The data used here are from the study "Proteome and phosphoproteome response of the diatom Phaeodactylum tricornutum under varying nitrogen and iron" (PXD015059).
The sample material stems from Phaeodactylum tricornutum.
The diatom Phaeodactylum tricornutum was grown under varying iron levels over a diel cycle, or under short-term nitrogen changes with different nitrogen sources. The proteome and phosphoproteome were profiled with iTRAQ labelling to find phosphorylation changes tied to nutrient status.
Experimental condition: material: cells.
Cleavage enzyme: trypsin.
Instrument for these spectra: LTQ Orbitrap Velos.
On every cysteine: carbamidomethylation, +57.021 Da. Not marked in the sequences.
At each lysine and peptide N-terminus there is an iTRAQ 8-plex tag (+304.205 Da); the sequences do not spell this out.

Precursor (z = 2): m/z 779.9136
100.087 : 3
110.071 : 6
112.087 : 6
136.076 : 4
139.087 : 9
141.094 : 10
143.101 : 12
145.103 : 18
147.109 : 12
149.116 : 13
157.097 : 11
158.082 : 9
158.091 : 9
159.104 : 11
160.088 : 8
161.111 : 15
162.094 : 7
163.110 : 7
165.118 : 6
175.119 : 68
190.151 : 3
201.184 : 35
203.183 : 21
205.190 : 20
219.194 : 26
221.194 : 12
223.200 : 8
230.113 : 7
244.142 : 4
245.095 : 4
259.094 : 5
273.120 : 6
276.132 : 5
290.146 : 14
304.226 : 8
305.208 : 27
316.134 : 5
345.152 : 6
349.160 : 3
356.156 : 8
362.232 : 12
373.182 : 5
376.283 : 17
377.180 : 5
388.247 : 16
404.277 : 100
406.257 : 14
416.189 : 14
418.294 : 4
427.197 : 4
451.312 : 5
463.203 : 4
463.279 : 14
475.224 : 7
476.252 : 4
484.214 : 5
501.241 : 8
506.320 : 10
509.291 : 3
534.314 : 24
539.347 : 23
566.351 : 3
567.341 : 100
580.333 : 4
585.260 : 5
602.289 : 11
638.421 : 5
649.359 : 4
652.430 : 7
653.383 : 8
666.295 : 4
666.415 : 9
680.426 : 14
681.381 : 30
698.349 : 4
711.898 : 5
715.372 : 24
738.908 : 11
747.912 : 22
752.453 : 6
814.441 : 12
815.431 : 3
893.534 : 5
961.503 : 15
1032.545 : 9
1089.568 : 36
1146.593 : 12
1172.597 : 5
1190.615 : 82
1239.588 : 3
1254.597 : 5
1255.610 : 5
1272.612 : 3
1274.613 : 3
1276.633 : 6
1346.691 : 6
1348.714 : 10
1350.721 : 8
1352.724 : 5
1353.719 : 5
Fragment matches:
immonium R-NH3 112.087
y(1)-NH3 158.091
y(1) 175.119
y(2)-NH3 273.120
y(2) 290.146
cleaved tag 305.208
y(3)-CH4SO 373.182
b(1) 406.257
b(2) 463.279
y(5)-CH4SO 501.241
a(3) 506.320
b(3) 534.314
y(6)-CH4SO 602.289
y(6) 666.295
b(4) 681.381
y(7)-CH4SO 715.372
precursor-CH4SO++ 747.912
y(8)-CH4SO 814.441
b(6) 893.534
y(9)-CH4SO 961.503
y(10)-CH4SO 1032.545
y(11)-CH4SO 1089.568
Shortlist: {"TGAFVLTGAM[+15.9949]DR": 0.99}
Mods: oxidation on M10
Theoretical neutral mass: 1557.8128 Da
Error: -0.1 ppm
Share of listed intensity explained: 29%
Bonds covered: 7 of 11
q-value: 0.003
Protein: Small-subunit processome Utp12 domain-containing protein (PHATRDRAFT_18258, B7FSU3)
Position in protein: 475-486
Precursor neutral mass: 1557.813 Da